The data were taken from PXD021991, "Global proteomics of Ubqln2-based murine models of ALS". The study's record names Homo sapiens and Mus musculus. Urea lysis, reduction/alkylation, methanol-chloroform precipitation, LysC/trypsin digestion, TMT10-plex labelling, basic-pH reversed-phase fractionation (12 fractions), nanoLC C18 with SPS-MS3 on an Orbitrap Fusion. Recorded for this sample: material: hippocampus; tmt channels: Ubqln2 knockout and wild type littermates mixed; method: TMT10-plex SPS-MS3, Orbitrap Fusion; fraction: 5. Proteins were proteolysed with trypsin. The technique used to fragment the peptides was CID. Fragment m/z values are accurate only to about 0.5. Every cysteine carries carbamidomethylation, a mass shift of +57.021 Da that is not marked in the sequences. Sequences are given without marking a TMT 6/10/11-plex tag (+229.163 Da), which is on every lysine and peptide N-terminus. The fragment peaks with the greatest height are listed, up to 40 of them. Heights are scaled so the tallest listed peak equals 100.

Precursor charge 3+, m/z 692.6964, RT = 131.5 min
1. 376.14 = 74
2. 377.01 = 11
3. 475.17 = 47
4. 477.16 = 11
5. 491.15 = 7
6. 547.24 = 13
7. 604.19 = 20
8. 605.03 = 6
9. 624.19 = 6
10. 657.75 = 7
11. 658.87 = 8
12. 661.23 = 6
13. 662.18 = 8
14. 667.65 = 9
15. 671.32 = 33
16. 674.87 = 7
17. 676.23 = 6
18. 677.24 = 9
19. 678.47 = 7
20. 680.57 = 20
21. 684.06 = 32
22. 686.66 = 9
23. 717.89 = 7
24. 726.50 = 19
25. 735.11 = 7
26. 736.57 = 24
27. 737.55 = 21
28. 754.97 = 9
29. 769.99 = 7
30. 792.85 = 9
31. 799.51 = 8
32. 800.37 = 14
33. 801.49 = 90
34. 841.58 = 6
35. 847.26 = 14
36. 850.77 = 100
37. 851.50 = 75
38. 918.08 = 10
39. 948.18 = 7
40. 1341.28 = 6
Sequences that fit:
  NINIYTYDDMEVK - confident
Calculated monoisotopic mass: 2075.0651 Da
Mass error: +1.1 ppm
Share of listed intensity explained: 64%
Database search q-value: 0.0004
Measured neutral mass: 2075.067 Da
What each peak is:
m/z 376.14: y1 +K
m/z 475.17: y2 +V
m/z 604.19: y3 +E
m/z 735.11: y4 +M
m/z 684.06: b4
m/z 847.26: b5 +Y
m/z 1341.28: b9
m/z 671.32: b9^2
m/z 736.57: b10^2 +M
m/z 801.49: b11^2 +E
m/z 850.77: b12^2 +V
m/z 547.24: b7-H2O^2
m/z 662.18: b9-H2O^2
m/z 792.85: b11-NH3^2 or b11-H2O^2
m/z 686.66: precursor-H2O^3
m/z 377.01: y1 isotope
m/z 605.03: y3 isotope